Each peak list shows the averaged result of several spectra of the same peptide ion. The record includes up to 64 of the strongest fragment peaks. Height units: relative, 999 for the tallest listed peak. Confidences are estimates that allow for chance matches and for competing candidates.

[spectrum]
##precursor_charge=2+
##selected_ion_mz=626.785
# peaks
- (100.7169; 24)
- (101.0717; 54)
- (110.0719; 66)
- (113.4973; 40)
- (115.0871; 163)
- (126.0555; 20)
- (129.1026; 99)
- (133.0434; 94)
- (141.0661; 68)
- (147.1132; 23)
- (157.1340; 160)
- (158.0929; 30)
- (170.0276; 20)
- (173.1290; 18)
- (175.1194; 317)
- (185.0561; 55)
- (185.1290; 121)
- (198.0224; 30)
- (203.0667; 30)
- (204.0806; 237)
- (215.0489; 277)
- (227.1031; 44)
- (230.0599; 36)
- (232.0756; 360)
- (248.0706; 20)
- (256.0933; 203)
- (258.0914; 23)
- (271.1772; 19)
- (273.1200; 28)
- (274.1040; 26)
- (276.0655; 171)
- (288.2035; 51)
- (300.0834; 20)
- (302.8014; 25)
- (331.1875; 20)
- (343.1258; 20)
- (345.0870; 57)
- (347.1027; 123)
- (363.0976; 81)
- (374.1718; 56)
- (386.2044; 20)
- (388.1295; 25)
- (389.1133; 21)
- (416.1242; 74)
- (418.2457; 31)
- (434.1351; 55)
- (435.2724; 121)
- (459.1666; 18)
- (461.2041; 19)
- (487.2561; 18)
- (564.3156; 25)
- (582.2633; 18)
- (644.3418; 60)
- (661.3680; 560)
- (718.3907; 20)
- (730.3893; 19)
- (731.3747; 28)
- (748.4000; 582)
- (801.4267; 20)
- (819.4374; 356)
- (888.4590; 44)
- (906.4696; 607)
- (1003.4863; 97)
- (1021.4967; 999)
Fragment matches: 175.1194 is y1; 288.2035 is y2; 435.2724 is y3; 564.3156 is y4; 661.3680 is y5; 331.1875 is y5²⁺; 748.4000 is y6; 819.4374 is y7; 906.4696 is y8; 1021.4967 is y9; 232.0756 is b2; 347.1027 is b3; 434.1351 is b4; 158.0929 is y1-NH3; 271.1772 is y2-NH3; 418.2457 is y3-NH3; 644.3418 is y5-NH3; 730.3893 is y6-H2O; 731.3747 is y6-NH3; 801.4267 is y7-H2O; 888.4590 is y8-H2O; 1003.4863 is y9-H2O; 582.2633 is y10-H2O²⁺; 416.1242 is b4-H2O; 204.0806 is a2; 185.0561 is internal-DS-H2O; 203.0667 is internal-DS; 227.1031 is internal-PE; 248.0706 is internal-C(cam)D-CO; 256.0933 is internal-DSA-H2O; 274.1040 is internal-DSA; 276.0655 is internal-C(cam)D; 345.0870 is internal-C(cam)DS-H2O; 363.0976 is internal-C(cam)DS; 374.1718 is internal-PEF; 461.2041 is internal-SPEF; 487.2561 is internal-PEFI; 133.0434 is imm. C(cam)
Best match: AC(cam)DSASPEFIR (confident, 99%)
Modifications: carbamidomethylation on C2 | Elemental formula: C52H81N15O19S | Monoisotopic mass: 1251.5554 Da | Bond coverage: 9 of 10

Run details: Sample origin: Escherichia coli. Fragmentation | HCD.